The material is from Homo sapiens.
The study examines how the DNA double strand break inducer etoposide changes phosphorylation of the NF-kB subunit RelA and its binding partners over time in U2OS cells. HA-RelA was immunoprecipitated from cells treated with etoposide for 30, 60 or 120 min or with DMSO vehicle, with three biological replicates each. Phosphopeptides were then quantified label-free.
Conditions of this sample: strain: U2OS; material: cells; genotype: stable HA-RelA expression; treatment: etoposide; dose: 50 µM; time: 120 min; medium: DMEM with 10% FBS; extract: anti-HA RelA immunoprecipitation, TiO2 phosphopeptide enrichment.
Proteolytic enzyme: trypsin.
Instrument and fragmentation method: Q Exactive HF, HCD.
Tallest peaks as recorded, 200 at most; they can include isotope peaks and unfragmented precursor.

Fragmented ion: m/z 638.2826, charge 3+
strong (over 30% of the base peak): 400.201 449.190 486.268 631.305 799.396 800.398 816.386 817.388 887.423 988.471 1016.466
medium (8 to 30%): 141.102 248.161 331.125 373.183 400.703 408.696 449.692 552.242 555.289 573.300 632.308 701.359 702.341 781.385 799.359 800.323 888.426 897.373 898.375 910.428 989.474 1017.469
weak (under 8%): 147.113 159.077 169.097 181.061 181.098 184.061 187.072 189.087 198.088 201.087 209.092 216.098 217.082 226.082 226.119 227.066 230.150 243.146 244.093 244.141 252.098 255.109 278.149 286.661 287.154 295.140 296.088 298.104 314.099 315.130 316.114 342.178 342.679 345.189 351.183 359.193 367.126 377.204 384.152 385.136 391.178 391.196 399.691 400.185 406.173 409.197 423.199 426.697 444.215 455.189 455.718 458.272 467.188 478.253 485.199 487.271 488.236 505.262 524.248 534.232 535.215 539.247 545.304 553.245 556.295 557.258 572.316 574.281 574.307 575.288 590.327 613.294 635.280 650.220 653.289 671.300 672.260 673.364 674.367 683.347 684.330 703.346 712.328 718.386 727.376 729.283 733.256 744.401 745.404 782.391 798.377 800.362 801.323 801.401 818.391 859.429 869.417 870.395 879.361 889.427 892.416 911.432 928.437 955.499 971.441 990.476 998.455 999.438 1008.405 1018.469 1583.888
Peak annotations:
mz,ion
147.113,y1 +K
248.161,y2 +T
377.204,y3 +E
505.262,y4 +Q
672.260,y5 +S(+79.97)
729.283,y6 +G
800.323,y7 +A
897.373,y8 +P
449.190,y8 2+
244.141,b2 +RS
373.183,b3 +E
486.268,b4 +L
573.300,b5 +S
287.154,b5 2+
701.359,b6 +Q
351.183,b6 2+
816.386,b7 +D
408.696,b7 2+
887.423,b8 +A
444.215,b8 2+
1016.466,b9 +E
557.258,b10 2+ +P
230.150,y2-H2O
359.193,y3-H2O
488.236,y4-NH3
574.281,y5-H3PO4
631.305,y6-H3PO4
702.341,y7-H3PO4
799.396,y8-H3PO4
879.361,y8-H2O
400.201,y8-H3PO4 2+
928.437,y9-H3PO4
1008.405,y9-H2O
555.289,b5-H2O
278.149,b5-H2O 2+
683.347,b6-H2O
684.330,b6-NH3
342.178,b6-H2O 2+
798.377,b7-H2O
799.359,b7-NH3
399.691,b7-H2O 2+
400.185,b7-NH3 2+
869.417,b8-H2O
870.395,b8-NH3
998.455,b9-H2O
999.438,b9-NH3
345.189,a3
458.272,a4
545.304,a5
673.364,a6
859.429,a8
988.471,a9
141.102,int. PA-CO
159.077,int. DA-CO
169.097,int. PA
187.072,int. DA
189.087,int. SE-CO
198.088,int. SQ-H2O
201.087,int. AE
216.098,int. SQ
217.082,int. SE
226.119,int. PAG
244.093,int. QD
298.104,int. DAE-H2O
315.130,int. QDA
316.114,int. DAE
331.125,int. SQD
650.220,int. PAGS(+79.97)QE
342.679,b6-H2O 2+ isotope
400.703,y8-H3PO4 2+ isotope
409.197,b7 2+ isotope
449.692,y8 2+ isotope
487.271,b4 isotope
556.295,b5-H2O isotope
574.307,b5 isotope
575.288,y5-H3PO4 isotope
632.308,y6-H3PO4 isotope
674.367,a6 isotope
703.346,y7-H3PO4 isotope
800.362,b7-NH3 isotope
800.398,y8-H3PO4 isotope
801.323,y7 isotope
801.401,y8-H3PO4 2nd isotope
817.388,b7 isotope
818.391,b7 2nd isotope
888.426,b8 isotope
889.427,b8 2nd isotope
898.375,y8 isotope
989.474,a9 isotope
990.476,a9 2nd isotope
1017.469,b9 isotope
1018.469,b9 2nd isotope
Match: RSELSQDAEPAGS(+79.97)QETK
Posterior probability: 99%
PTMs: phosphorylation on S13; Molecular formula: C73H122N23O35P; Mass error: +2.5 ppm; Share of listed intensity explained: 86%; Bond coverage: 15 of 16; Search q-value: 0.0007; Protein: U3 small nucleolar RNA-associated protein 14 homolog A (UTP14A, Q9BVJ6); Protein's organism: Homo sapiens